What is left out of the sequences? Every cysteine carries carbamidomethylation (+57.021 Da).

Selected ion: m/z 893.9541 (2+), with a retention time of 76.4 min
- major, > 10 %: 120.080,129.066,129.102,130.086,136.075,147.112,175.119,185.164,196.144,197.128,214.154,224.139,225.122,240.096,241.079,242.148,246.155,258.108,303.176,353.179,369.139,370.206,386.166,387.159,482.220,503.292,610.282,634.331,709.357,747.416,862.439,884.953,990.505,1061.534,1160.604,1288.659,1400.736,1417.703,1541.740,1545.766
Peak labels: y9 at 1061.534, b3-NH3 at 353.179, y10 at 1160.604, int QE at 258.108, y12 at 1417.703, y1 at 175.119, b2 at 242.148, y6 at 747.416, y8 at 990.505, y4 at 503.292, a2 at 214.154, b4-NH3 at 482.220, precursor-H2O++ at 884.953, y7 at 862.439, y11 at 1288.659, y5 at 634.331, b2-H2O at 224.139, y13 at 1545.766, b2-NH3 at 225.122, b3 at 370.206, y2 at 303.176, int QEQ at 386.166, int QE-H2O at 240.096, b5-NH3 at 610.282, y12++ at 709.357
Putative peptide: QLQEQVAQDLMSLQR
Conf.: almost certain
Runners-up: n/a
Error: -6.0 ppm
Intensity explained: 65%
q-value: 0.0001
From protein: Nesprin-2 (Syne2, Q6ZWQ0)
Taxon: Mus musculus

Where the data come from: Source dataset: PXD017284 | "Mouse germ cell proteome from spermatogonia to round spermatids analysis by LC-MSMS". Taxonomy: Mus musculus. Sample details: material: male germ cells; fraction: fraction 2. The protein sample was treated with trypsin for digestion. Spectra were acquired by HCD fragmentation; the instrument was Q Exactive HF.